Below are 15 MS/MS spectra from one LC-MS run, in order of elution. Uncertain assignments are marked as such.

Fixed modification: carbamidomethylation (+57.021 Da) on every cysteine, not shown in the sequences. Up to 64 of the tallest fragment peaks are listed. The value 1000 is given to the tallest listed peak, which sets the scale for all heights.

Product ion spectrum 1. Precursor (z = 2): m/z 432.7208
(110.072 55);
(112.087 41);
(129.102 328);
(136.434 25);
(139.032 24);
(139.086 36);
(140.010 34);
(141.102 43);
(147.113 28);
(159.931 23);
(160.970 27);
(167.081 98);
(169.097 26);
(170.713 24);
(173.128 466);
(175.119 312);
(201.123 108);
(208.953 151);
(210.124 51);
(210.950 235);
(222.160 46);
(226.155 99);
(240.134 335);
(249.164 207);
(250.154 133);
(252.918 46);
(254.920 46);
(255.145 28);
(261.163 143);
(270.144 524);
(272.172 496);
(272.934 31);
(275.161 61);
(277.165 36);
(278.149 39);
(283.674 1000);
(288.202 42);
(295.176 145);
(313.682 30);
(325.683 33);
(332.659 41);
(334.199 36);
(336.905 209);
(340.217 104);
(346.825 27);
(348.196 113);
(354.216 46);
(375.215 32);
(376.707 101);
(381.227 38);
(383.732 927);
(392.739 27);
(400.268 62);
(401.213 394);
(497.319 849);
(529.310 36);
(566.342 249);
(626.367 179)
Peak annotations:
112.087  immonium R-NH3
173.128  a2
175.119  y1
201.123  b2
226.155  int(PK)
249.164  y4 2+
255.145  y2-NH3
270.144  b3-H3PO4
272.172  y2
283.674  y5-H3PO4 2+
332.659  y5 2+
340.217  y6-H3PO4 2+
383.732  prec-H3PO4 2+
400.268  y3
497.319  y4
566.342  y5-H3PO4
Peptide call: SLS[Phospho]PKPR - 99%
Molecular formula: C34H62N11O13P
Monoisotopic mass: 863.4266 Da
Error: +0.5 ppm
From protein: Serine/threonine-protein kinase PRP4 homolog (PRP4K, Q13523)
Protein positions: 354-360

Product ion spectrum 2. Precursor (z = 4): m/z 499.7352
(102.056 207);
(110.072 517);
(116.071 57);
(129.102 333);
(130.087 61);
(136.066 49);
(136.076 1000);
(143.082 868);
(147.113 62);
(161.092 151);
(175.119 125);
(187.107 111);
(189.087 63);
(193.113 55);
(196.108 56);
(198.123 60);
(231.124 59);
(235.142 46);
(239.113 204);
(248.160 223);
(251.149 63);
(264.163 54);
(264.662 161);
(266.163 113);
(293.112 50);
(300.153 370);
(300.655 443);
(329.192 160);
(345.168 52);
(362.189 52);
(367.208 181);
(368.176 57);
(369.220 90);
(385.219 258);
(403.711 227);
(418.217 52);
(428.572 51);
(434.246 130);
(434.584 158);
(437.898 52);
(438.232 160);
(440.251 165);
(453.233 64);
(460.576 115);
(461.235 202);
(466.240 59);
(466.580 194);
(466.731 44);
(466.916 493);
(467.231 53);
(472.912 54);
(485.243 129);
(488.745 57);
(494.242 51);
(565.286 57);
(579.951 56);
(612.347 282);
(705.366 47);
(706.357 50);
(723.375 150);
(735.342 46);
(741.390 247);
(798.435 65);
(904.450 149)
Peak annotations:
102.056  immonium E
110.072  immonium H
116.071  y2-NH3 2+
129.102  y1-H2O
130.087  y1-NH3
136.076  immonium Y
147.113  y1
161.092  a2
189.087  b2
193.113  y3 2+
248.160  y2
362.189  y6-H2O 2+
367.208  y3-H2O
385.219  y3
466.240  int(NLHT)
612.347  y5
723.375  y6-H2O
741.390  y6
904.450  y7
Peptide call: TSS[Phospho]KHKEDVYENLHTK - 80%; or TS[Phospho]SKHKEDVYENLHTK - 5%; or other - 15%
From protein: Tyrosine-protein phosphatase non-receptor type 6 (PTPN6, P29350)
Protein positions: 555-570

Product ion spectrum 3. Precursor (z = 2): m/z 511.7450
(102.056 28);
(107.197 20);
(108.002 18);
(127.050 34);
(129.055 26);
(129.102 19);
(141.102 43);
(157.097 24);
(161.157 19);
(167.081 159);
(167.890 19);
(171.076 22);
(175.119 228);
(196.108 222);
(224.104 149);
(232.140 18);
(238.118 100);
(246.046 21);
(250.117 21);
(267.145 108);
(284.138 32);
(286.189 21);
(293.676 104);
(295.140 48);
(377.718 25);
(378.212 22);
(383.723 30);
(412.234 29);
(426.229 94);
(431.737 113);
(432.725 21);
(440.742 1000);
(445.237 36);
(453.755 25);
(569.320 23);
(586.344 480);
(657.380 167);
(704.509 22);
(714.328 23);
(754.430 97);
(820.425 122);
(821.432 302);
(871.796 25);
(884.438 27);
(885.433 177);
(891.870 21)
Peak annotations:
171.076  b2-H3PO4
175.119  y1
286.189  y2-NH3
293.676  y4 2+
377.718  y6 2+
412.234  y7-H3PO4 2+
569.320  y4-NH3
586.344  y4
657.380  y5
754.430  y6
Peptide call: TS[Phospho]PAPWKR - 95%
Molecular formula: C43H68N13O14P
Monoisotopic mass: 1021.4746 Da
Error: +0.8 ppm
From protein: Serine/arginine repetitive matrix protein 2 (SRRM2, Q9UQ35)
Protein positions: 1856-1863

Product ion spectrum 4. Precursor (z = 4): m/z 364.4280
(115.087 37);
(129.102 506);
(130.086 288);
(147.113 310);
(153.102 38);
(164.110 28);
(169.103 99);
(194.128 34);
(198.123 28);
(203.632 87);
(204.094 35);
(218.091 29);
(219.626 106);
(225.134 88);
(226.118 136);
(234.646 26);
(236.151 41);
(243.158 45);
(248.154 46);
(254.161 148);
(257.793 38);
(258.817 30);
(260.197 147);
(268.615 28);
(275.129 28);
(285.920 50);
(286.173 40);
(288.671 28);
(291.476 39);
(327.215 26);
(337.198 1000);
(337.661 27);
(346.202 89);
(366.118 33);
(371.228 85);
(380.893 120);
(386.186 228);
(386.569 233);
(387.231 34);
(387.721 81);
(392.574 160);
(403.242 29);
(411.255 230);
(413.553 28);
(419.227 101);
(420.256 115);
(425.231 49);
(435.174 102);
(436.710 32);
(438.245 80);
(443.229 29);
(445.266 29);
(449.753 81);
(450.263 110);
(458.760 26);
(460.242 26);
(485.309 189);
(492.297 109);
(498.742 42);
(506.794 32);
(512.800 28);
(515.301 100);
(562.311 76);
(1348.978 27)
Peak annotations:
129.102  y1-H2O
130.086  y1-NH3
147.113  y1
169.103  b3-H3PO4 2+
198.123  int(PQ-CO)
218.091  b3 2+
219.626  b4-H3PO4 2+
226.118  int(PQ)
234.646  y4-NH3 2+
243.158  y4 2+
254.161  int(PR)
260.197  y2
268.615  b4 2+
337.198  b3-H3PO4
346.202  b6-H3PO4 2+
371.228  y3-NH3
386.186  b6-H2O 2+
411.255  y7-H3PO4 2+
425.231  y10 3+
435.174  b3
436.710  b7-H3PO4 2+
438.245  b4-H3PO4
460.242  y7 2+
485.309  y4
Peptide call: T[Phospho]PRTPRT[Phospho]PQLK - 90%
Molecular formula: C56H101N19O22P2
Monoisotopic mass: 1453.6844 Da
Error: -1.0 ppm
From protein: La-related protein 1 (LARP1, Q6PKG0)
Protein positions: 782-792

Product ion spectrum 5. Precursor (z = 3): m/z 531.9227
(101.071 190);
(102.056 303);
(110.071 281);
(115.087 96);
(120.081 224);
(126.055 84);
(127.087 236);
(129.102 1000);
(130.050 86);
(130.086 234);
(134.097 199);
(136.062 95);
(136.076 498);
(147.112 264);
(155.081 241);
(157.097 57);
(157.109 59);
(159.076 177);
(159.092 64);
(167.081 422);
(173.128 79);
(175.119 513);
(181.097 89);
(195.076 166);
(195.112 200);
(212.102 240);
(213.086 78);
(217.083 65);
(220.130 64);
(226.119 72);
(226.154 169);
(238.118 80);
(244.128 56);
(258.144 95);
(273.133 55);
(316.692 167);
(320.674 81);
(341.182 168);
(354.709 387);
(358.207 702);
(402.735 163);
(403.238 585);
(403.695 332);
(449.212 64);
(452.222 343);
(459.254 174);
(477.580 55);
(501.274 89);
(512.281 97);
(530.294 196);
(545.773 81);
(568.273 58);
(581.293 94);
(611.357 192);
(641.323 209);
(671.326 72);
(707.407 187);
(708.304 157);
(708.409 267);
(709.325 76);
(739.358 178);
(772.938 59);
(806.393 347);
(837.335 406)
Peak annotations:
101.071  immonium Q
102.056  immonium E
129.102  y1-H2O
130.086  y1-NH3
147.112  y1
157.097  b3 2+
226.154  b2
244.128  y2-NH3
320.674  y6-H2O 2+
341.182  y3-NH3
358.207  y3
459.254  y4
512.281  y5-H2O
530.294  y5
641.323  y6-NH3
739.358  b7-H3PO4
837.335  b7
Peptide call: KPSVS[Phospho]EEVQATPNK - 50%; or KPS[Phospho]VSEEVQATPNK - 45%
From protein: G patch domain-containing protein 8 (GPATCH8, Q9UKJ3)
Protein positions: 1105-1118

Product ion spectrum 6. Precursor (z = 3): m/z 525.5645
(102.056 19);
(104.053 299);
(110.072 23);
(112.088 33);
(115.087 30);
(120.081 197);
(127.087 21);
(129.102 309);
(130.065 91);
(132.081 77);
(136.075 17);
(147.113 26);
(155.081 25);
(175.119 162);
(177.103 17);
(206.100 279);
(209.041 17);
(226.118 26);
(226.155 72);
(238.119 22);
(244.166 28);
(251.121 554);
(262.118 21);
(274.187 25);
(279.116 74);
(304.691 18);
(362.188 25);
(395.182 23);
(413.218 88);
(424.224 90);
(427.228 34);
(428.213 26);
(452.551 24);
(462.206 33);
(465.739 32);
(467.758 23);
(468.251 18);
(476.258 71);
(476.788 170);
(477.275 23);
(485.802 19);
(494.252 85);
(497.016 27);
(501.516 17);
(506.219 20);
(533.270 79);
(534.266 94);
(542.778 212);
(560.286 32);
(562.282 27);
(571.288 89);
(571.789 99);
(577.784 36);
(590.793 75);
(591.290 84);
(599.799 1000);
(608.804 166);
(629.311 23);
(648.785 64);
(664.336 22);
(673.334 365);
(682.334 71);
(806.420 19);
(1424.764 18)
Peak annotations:
104.053  immonium M
112.088  immonium R-NH3
120.081  immonium F
127.087  int(GP-CO)
155.081  int(GP)
175.119  y1
251.121  a2
262.118  int(FGG)
279.116  b2
424.224  y8 2+
465.739  y9-H3PO4 2+
494.252  y10-H3PO4 2+
506.219  y9-NH3 2+
533.270  y5
542.778  y11-H3PO4 2+
571.288  y12-H3PO4 2+
571.789  y12-H3PO4 2+ 13C
599.799  y13-H3PO4 2+
648.785  y13 2+
673.334  y14-H3PO4 2+
Peptide call: MFGGPGT[Phospho]ASRPSSSR - 95%
Molecular formula: C61H100N21O24PS
Monoisotopic mass: 1573.6708 Da
Error: +0.5 ppm
From protein: Vimentin (VIM, P08670)
Protein positions: 14-28

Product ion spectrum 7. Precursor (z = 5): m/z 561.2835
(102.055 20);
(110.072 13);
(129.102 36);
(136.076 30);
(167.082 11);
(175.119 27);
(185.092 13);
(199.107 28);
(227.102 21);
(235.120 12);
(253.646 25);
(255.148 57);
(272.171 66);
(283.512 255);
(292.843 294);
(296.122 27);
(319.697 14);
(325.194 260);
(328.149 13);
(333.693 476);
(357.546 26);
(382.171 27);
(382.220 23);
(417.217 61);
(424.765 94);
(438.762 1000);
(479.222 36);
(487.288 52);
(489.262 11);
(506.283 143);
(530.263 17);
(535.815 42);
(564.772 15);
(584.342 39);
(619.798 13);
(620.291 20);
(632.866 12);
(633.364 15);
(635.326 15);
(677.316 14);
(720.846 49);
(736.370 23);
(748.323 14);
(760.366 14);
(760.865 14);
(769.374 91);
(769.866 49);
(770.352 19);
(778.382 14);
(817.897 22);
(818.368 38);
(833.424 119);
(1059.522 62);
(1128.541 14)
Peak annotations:
102.055  immonium E
110.072  immonium H
167.082  int(PS-H2O)
175.119  y1
185.092  int(PS)
199.107  int(PT)
227.102  int(PE)
235.120  int(PH)
253.646  y4 2+
255.148  b7 3+
272.171  y2
292.843  b8 3+
325.194  b9 3+
328.149  int(EPT)
333.693  b6 2+
357.546  b10 3+
382.220  b7 2+
417.217  y7 2+
438.762  b8 2+
487.288  b9 2+
489.262  y4-NH3
506.283  y4
530.263  y9 2+
535.815  b10 2+
564.772  y10-H3PO4 2+
584.342  b11 2+
632.866  b12 2+
633.364  b12 2+ 13C
635.326  y5
720.846  y13-H3PO4 2+
736.370  y6
769.374  y14-H3PO4 2+
817.897  y15-H3PO4 2+
818.368  y14 2+
833.424  y7
1059.522  y9
1128.541  y10-H3PO4
Peptide call: RRPGAQPLPPPPPSQS[Phospho]PEPTEPHPR - 95%
Molecular formula: C120H189N38O38P
Monoisotopic mass: 2801.3763 Da
Error: +1.7 ppm
From protein: Methyl-CpG-binding domain protein 1 (MBD1, Q9UIS9)
Protein positions: 282-306

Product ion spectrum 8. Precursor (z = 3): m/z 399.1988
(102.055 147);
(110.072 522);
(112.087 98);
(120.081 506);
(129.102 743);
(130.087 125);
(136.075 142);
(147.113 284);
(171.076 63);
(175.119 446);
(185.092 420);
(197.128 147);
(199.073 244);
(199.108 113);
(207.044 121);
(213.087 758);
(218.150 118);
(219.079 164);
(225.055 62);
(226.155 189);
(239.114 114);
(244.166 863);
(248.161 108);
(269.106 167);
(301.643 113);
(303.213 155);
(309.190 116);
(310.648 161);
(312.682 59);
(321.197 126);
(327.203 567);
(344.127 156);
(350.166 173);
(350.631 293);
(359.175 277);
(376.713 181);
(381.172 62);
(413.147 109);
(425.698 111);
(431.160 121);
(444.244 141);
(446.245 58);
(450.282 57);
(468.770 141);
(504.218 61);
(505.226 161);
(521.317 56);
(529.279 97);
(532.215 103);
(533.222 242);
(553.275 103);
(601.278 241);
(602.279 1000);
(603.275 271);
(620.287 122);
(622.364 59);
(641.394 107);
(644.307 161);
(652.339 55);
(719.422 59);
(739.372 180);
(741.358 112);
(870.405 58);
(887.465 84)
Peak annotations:
129.102  y1-H2O
130.087  y1-NH3
147.113  y1
226.155  y2-H2O
244.166  y2
321.197  y6-H3PO4 2+
327.203  y3-H3PO4
344.127  int(PDM)
431.160  int(PDMS)
444.244  y8-H3PO4 2+
446.245  int(MSVK)
553.275  y4
641.394  y6-H3PO4
652.339  y5
739.372  y6
870.405  y7
887.465  y8-H3PO4
Peptide call: LPDMSVKT[Phospho]PK - 99%
Molecular formula: C49H87N12O18PS
Monoisotopic mass: 1194.5720 Da
Error: +2.2 ppm
From protein: Neuroblast differentiation-associated protein AHNAK (AHNAK, Q09666)
Protein positions: 687-696

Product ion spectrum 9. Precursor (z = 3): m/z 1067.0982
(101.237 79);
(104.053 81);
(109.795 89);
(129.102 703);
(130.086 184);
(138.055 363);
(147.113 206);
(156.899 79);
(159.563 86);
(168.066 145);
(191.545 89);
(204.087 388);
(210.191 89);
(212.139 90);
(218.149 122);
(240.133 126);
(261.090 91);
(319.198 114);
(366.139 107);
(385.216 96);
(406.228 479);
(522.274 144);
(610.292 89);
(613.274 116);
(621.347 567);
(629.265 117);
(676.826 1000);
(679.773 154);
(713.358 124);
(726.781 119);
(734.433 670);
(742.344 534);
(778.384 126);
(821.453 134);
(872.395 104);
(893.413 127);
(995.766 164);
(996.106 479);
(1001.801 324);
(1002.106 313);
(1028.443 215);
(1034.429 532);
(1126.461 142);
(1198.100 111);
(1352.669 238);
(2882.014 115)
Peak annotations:
104.053  immonium M
129.102  y1-H2O
130.086  y1-NH3
147.113  y1
218.149  y2
240.133  b2-NH3
261.090  int(ME)
319.198  y3
385.216  b3
406.228  y4
522.274  b4
621.347  b5
629.265  y11-H3PO4 2+
676.826  b12 2+
679.773  y12-H3PO4 2+
734.433  b6
742.344  b13 2+
778.384  y7
821.453  b7
872.395  b15 2+
893.413  y8
1034.429  prec-H3PO4 3+
1352.669  b12
Peptide call: KQQHVISTEEGDMMETNS[Phospho]T[Phospho]DDEKSTAK - 35%; or KQQHVISTEEGDMMET[Phospho]NS[Phospho]TDDEKSTAK - 35%; or KQQHVISTEEGDMMET[Phospho]NST[Phospho]DDEKSTAK - 30%
From protein: Histone deacetylase complex subunit SAP130 (SAP130, Q9H0E3)
Protein positions: 838-864

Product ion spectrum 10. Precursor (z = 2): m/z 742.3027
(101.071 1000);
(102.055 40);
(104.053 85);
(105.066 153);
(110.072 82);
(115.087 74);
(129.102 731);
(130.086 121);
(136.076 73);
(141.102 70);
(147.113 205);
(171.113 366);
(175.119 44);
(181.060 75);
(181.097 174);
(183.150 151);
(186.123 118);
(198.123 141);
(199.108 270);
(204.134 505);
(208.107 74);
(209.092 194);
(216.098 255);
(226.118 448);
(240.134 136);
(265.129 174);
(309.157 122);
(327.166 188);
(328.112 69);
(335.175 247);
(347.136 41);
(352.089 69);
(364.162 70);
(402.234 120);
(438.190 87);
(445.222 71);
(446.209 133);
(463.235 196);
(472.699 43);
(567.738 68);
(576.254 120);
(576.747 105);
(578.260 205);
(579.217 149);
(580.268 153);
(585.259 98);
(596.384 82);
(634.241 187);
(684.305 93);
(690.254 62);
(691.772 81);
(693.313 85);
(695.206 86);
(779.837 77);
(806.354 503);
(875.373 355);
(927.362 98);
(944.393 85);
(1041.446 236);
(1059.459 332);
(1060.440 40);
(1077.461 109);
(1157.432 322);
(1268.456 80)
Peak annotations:
101.071  immonium Q
104.053  immonium M
129.102  y1-H2O
130.086  y1-NH3
147.113  y1
171.113  a2
181.097  b2-H2O
186.123  y2-H2O
198.123  int(PQ-CO)
199.108  b2
204.134  y2
226.118  int(PQ)
309.157  b3-H2O
327.166  b3
335.175  y3
352.089  int(PSS[Phospho])
438.190  y8-H3PO4 2+
445.222  y4-H2O
446.209  y4-NH3
463.235  y4
578.260  y5
579.217  y10 2+
580.268  b6-H3PO4
634.241  y11-H2O 2+
691.772  y12 2+
693.313  prec-H3PO4 2+
695.206  int(PSS[Phospho]PMD)
806.354  y7
875.373  y8-H3PO4
1059.459  y10-H3PO4
1157.432  y10
1268.456  y11-NH3
Peptide call: TPQPSS[Phospho]PMDQMGK - 98%
Molecular formula: C57H95N16O24PS2
Monoisotopic mass: 1482.5884 Da
Error: +1.6 ppm
From protein: AT-rich interactive domain-containing protein 1A (ARID1A, O14497)
Protein positions: 377-389

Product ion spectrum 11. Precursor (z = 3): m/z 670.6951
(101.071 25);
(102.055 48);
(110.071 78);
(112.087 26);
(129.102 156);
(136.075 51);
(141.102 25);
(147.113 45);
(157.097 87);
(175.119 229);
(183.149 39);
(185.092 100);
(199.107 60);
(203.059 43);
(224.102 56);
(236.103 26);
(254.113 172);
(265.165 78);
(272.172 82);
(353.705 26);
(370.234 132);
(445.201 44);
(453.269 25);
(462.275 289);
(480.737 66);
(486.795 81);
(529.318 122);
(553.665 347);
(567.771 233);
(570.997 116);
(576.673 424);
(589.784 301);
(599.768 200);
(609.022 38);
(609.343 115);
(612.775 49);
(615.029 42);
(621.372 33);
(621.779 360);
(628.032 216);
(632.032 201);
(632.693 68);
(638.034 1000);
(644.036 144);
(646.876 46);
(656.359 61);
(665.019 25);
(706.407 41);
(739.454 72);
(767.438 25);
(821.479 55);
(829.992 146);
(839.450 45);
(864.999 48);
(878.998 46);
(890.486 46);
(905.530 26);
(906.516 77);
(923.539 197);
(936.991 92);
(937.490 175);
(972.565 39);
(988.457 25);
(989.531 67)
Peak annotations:
112.087  immonium R-NH3
157.097  a2
175.119  y1
185.092  b2
199.107  int(PT)
254.113  b3-H3PO4
265.165  y4 2+
370.234  y6 2+
445.201  b8 2+
453.269  y8-H2O 2+
462.275  y8 2+
529.318  y4
553.665  y15 3+
638.034  prec-H3PO4 3+
646.876  y12 2+
665.019  prec-NH3 3+
739.454  y6
821.479  y15-NH3 2+
829.992  y15 2+
890.486  b9-H3PO4
905.530  y8-H2O
906.516  y8-NH3
923.539  y8
988.457  b9
Peptide call: SPS[Phospho]PLRGNVVPSPLPTRR - 95%
Molecular formula: C84H145N28O27P
Monoisotopic mass: 2009.0572 Da
Error: +3.1 ppm
From protein: Calcium-regulated heat-stable protein 1 (CARHSP1, Q9Y2V2)
Protein positions: 30-47

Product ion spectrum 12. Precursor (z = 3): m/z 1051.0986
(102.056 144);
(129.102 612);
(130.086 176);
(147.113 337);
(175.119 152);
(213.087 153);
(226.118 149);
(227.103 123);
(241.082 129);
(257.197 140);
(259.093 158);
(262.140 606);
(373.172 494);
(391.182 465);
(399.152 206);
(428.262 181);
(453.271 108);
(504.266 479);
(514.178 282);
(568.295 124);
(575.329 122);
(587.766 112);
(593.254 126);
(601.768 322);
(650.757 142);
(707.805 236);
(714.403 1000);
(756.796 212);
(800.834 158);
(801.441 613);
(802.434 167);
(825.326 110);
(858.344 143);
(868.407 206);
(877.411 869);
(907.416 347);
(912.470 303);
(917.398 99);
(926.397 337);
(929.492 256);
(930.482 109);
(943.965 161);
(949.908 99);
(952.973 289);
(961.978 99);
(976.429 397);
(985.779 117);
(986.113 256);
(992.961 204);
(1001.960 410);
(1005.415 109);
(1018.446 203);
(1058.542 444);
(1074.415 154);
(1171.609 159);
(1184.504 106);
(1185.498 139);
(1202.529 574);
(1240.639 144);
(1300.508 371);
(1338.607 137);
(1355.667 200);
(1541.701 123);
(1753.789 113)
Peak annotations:
102.056  immonium E
129.102  b2 2+
130.086  y1-NH3
147.113  y1
213.087  int(PD)
227.103  int(PE)
257.197  b2
262.140  y2
373.172  y3-H2O
391.182  y3
399.152  int(EPDG)
453.271  int(PLLE)
504.266  y4
514.178  int(PDGED)
568.295  int(PLLED)
575.329  b5
601.768  b11-H3PO4 2+
650.757  b11 2+
707.805  b13-H3PO4 2+
714.403  y6
756.796  b13 2+
800.834  b15-H3PO4 2+
801.441  y7
858.344  b16-H3PO4 2+
877.411  y16-H3PO4 2+
907.416  b8
912.470  y8-NH3
917.398  y16-H2O 2+
926.397  y16 2+
929.492  y8
976.429  b9-H3PO4
1018.446  prec-H3PO4 3+
1058.542  y9
1074.415  b9
1171.609  y10
1202.529  b11-H3PO4
1240.639  y11-H3PO4
1300.508  b11
1338.607  y11
1355.667  y12-H3PO4
Peptide call: KKGFNGCDS[Phospho]PEPDGEDS[Phospho]LEQSPLLEDK - 99%
Molecular formula: C125H197N33O56P2S
Monoisotopic mass: 3150.2778 Da
Error: -1.2 ppm
From protein: Myocyte-specific enhancer factor 2D (MEF2D, Q14814)
Protein positions: 90-116

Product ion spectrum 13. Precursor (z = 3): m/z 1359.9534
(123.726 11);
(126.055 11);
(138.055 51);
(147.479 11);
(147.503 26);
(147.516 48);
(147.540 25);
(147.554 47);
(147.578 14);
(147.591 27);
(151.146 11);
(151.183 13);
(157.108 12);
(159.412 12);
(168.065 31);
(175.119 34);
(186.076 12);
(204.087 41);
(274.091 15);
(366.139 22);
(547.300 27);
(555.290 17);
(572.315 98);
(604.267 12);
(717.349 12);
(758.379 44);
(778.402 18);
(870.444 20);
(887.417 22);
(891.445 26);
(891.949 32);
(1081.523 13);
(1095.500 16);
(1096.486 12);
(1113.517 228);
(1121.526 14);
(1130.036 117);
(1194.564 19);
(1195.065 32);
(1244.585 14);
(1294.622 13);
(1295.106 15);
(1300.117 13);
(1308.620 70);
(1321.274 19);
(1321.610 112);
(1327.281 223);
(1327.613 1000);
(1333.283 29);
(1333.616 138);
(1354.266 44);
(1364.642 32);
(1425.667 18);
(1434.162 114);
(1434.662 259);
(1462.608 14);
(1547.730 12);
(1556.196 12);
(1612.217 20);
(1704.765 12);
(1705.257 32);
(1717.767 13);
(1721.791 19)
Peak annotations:
157.108  y1-H2O
175.119  y1
547.300  b4
555.290  y5-NH3
572.315  y5
758.379  y7
778.402  b13 2+
870.444  b7
887.417  y8
891.445  b15 2+
891.949  b15 2+ 13C
1095.500  y10-H2O
1096.486  y10-NH3
1113.517  y10
1121.526  b19-NH3 2+
1130.036  b19 2+
1194.564  b20 2+
1195.065  b20 2+ 13C
1300.117  b22-NH3 2+
1308.620  b22 2+
1327.281  prec-H3PO4 3+
1327.613  prec-H3PO4 3+ 13C
1354.266  prec-NH3 3+
1364.642  y13-H3PO4
1434.162  b25-H3PO4 2+
1434.662  b25-H3PO4 2+ 13C
1462.608  y13
1704.765  b30-H3PO4 2+
1705.257  b30-H3PO4 2+ 13C
1717.767  y30 2+
1721.791  y16-H3PO4
Peptide call: RYVQPPEMIGPMRPEQFSDEVEPAT[Phospho]PEEGEPATQR - 90%
Molecular formula: C172H266N47O62PS2
Monoisotopic mass: 4076.8285 Da
Error: +2.4 ppm

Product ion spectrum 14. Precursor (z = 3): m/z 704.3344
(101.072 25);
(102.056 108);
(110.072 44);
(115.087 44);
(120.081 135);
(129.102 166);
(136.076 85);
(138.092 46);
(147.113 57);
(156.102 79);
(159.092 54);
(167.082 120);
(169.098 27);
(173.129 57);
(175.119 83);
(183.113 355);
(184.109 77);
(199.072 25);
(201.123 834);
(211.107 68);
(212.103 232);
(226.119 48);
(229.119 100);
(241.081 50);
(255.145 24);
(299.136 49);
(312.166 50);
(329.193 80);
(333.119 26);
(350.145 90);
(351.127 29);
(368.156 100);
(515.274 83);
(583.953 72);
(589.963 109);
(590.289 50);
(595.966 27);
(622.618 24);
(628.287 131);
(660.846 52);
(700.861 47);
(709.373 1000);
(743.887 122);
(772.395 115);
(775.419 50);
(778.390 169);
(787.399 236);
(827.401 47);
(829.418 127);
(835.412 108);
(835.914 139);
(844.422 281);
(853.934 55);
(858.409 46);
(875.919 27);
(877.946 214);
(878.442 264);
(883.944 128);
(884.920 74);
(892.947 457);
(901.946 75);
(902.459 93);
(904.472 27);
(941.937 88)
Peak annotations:
102.056  a1
120.081  immonium F
136.076  immonium Y
159.092  immonium W
175.119  y1
184.109  int(PN-CO)
201.123  a2
211.107  b2-H2O
212.103  int(PN)
229.119  b2
255.145  y2-NH3
299.136  int(PNS)
312.166  y3-NH3
329.193  y3
515.274  y4
660.846  y10 2+
700.861  y11-NH3 2+
709.373  y11 2+
743.887  y12-H3PO4 2+
775.419  y6
787.399  y13-H3PO4 2+
844.422  y14-H3PO4 2+
892.947  y15-H3PO4 2+
904.472  y7
941.937  y15 2+
Peptide call: EVPNSS[Phospho]PPRYEFLWGPR - 90%
Molecular formula: C94H136N25O29P
Monoisotopic mass: 2109.9673 Da
Error: +6.6 ppm
From protein: Melanoma-associated antigen C1 (MAGEC1, O60732)
Protein positions: 1058-1074

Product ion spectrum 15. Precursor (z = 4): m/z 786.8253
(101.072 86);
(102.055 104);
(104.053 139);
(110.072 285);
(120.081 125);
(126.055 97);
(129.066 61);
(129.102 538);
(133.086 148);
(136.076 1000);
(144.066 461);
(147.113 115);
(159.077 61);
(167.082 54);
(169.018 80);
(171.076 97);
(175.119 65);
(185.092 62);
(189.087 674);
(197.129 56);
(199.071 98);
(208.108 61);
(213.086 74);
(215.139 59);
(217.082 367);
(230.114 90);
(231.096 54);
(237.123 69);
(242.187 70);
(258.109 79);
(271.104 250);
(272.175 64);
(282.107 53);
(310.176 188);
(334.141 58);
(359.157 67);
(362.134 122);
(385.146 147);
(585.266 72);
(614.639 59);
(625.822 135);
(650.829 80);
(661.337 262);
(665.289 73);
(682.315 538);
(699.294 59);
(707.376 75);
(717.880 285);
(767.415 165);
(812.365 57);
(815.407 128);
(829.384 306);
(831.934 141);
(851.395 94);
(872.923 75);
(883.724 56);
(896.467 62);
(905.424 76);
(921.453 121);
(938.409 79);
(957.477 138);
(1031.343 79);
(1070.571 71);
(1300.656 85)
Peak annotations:
102.055  immonium E
110.072  immonium H
120.081  immonium F
136.076  immonium Y
167.082  int(PS-H2O)
185.092  int(PS)
189.087  a2
197.129  int(IT-H2O)
199.071  b2-H2O
213.086  int(PD)
215.139  int(IT)
217.082  b2
231.096  int(TE)
242.187  int(LK)
271.104  y2
362.134  b3-H2O
385.146  y3
585.266  y5
614.639  y16 3+
650.829  y11 2+
665.289  y6-NH3
682.315  y6
707.376  y12 2+
812.365  y7-NH3
815.407  y14 2+
829.384  y7
872.923  y15 2+
921.453  y16 2+
957.477  y8
1031.343  b9-H2O
1070.571  y9
1300.656  y11
Peptide call: DTYSDRS[Phospho]GSSS[Phospho]PDSEITELKFPSINHD - 25%; or DTYSDRS[Phospho]GS[Phospho]SSPDSEITELKFPSINHD - 15%; or DTYSDRSGS[Phospho]SS[Phospho]PDSEITELKFPSINHD - 10%; or DTYS[Phospho]DRSGSSS[Phospho]PDSEITELKFPSINHD - 10%; or other - 40%

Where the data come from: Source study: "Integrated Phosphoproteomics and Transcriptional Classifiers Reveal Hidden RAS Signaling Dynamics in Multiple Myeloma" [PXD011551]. This one is from Homo sapiens. Recorded for this sample: health: multiple myeloma; strain: AMO-1; extract: phosphopeptide enrichment (Fe3+-IMAC). Protease for the digest: trypsin. Instrument = Q Exactive Plus; fragmentation = HCD.